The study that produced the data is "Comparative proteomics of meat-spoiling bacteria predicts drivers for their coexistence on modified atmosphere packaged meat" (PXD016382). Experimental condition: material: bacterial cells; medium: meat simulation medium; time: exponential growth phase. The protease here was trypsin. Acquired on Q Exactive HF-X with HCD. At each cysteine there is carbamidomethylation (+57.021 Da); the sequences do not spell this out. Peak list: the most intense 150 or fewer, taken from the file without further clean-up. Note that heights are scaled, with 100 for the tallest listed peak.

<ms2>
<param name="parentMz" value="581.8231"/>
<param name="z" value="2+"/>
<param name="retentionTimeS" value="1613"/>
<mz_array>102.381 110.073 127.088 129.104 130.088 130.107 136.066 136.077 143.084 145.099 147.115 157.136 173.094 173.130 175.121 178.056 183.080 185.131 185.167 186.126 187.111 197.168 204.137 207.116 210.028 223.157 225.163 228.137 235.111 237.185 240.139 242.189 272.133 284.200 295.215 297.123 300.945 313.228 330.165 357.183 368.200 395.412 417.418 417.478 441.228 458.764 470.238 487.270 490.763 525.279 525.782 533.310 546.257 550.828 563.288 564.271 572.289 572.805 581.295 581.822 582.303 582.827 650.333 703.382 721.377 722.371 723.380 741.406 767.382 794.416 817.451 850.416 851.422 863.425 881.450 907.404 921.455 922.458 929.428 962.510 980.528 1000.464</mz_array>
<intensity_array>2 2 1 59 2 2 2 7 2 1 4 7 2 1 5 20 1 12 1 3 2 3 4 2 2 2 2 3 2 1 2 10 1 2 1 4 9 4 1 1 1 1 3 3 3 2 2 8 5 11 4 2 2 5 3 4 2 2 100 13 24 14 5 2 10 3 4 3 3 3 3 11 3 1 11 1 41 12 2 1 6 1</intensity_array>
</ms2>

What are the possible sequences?
LKAEAYPNTR, probability 99%

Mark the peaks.
y8 921.455
parent^2 581.822
y8+i 922.458
y7 850.416
y9^2 525.279
b2 242.189
y6 721.377
y4 487.270
imm(Y) 136.077
y5 650.333
y1 175.121
b3 313.228
y9^2+i 525.782
y7+i 851.422
y4-17 470.238
b2-17 225.163
b3-18 295.215

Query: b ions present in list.
b2 and b3.

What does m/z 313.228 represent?
Peak m/z 313.228 -> b3: the first 3 residues (LKA), charge 1+.

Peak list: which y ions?
y1, y4, y5, y6, y7, y8 and y9.